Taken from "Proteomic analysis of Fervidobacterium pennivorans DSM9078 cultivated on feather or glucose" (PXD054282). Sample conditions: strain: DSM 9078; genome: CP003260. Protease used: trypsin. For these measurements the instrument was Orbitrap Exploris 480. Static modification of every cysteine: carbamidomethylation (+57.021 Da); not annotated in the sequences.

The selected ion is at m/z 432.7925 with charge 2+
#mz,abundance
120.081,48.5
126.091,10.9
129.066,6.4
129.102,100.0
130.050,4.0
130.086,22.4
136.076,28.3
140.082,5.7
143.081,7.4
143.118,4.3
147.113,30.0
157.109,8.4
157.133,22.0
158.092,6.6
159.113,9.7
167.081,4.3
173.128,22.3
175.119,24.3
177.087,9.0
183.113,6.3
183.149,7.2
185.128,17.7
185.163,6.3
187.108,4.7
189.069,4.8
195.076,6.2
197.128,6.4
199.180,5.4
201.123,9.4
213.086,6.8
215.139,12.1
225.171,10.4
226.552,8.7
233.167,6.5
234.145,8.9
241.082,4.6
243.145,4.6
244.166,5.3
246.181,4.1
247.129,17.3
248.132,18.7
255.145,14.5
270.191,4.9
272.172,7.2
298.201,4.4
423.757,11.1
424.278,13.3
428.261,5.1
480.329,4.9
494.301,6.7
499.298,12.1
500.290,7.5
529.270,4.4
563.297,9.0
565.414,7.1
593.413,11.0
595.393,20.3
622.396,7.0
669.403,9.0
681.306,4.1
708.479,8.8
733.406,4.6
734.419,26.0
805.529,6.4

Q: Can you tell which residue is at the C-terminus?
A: Arginine, i.e. R.

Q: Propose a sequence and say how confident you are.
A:
  RIPIIPR 0.95

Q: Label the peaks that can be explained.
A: 157.109 is y1-H2O, 158.092 is y1-NH3, 175.119 is y1, 255.145 is y2-NH3, 270.191 is b2, 272.172 is y2, 298.201 is y5(2+), 424.278 is precursor-NH3(2+), 480.329 is b4, 565.414 is a5, 593.413 is b5, 595.393 is y5, 708.479 is y6

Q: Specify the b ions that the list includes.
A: b2, b4 and b5.